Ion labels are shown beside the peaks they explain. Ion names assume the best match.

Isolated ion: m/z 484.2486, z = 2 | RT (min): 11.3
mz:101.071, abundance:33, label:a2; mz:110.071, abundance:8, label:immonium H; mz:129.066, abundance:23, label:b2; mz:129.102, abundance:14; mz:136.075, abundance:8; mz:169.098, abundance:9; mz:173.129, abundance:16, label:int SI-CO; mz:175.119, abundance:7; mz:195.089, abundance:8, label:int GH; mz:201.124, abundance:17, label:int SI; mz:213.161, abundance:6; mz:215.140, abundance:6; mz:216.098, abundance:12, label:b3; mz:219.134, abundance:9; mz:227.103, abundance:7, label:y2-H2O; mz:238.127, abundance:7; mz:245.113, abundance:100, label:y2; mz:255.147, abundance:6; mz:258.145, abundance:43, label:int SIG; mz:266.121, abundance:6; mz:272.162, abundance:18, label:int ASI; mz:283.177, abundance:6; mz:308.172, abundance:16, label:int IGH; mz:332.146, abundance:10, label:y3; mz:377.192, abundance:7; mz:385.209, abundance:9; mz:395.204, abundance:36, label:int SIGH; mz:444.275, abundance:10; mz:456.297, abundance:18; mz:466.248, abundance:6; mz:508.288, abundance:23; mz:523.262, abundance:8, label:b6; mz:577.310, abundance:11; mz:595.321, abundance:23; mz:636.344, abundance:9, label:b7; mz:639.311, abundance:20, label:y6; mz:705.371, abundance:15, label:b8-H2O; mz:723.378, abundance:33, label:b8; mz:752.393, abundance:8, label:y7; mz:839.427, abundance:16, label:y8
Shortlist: {"GASIGHISPE": "99%"}
PTMs: none
Molecular formula: C41H66N12O15
Bonds covered: 6 of 9
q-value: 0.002

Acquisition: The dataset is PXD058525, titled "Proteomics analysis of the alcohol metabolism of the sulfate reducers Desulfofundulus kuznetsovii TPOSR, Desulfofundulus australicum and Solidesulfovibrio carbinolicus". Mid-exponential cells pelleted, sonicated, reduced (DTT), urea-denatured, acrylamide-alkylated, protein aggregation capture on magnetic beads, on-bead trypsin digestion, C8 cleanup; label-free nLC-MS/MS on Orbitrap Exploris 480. Recorded for this sample: organism: Desulfofundulus kuznetsovii; strain: TPOSR; material: cells; genotype: wild type; treatment: electron donor: lactate (control); dose: 20 mM; time: mid-exponential phase; setting: 55 °C. Enzymatic digestion was performed using trypsin. Fragmentation was carried out by HCD, with Orbitrap Exploris 480 as the instrument.